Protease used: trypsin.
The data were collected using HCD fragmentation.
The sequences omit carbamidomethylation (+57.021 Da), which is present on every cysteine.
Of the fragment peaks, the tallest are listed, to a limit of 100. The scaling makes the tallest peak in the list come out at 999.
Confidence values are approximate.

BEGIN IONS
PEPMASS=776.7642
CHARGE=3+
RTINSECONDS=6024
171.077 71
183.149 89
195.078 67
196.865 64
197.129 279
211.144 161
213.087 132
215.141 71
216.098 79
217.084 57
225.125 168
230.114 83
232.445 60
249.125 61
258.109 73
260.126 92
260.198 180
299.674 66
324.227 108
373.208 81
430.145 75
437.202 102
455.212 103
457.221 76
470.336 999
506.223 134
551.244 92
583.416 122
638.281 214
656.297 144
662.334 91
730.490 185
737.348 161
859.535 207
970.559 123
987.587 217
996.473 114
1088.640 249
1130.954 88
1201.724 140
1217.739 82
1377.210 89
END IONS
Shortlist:
- (pyro)-QLETNSVSTALITQEFLPLLK | 0.99
PTMs: cyclisation to pyroglutamate on the N-terminus
Calculated mass: 2327.2624 Da
Mass error: +3.6 ppm
Explained intensity: 82%
Bonds covered: 11 of 20
Order not fixed by the main ion series: Q1-L2, E3-T4, N5-S6, V7-L11, P18-L19, L20-K21
Ion assignments: 183.149 [internal-LP-28], 197.129 [a2], 211.144 [internal-LP], 215.141 [internal-IT], 216.098 [internal-TN], 225.125 [b2], 230.114 [internal-TQ], 258.109 [internal-QE], 260.126 [internal-STA], 260.198 [y2], 324.227 [internal-LPL], 373.208 [internal-STAL], 437.202 [b4-18], 455.212 [b4], 470.336 [y4], 506.223 [internal-TQEF], 551.244 [b5-18], 583.416 [y5], 638.281 [b6-18], 656.297 [b6], 730.490 [y6], 737.348 [b7-18], 859.535 [y7], 970.559 [y8-17], 987.587 [y8], 996.473 [b10-18], 1088.640 [y9], 1201.724 [y10]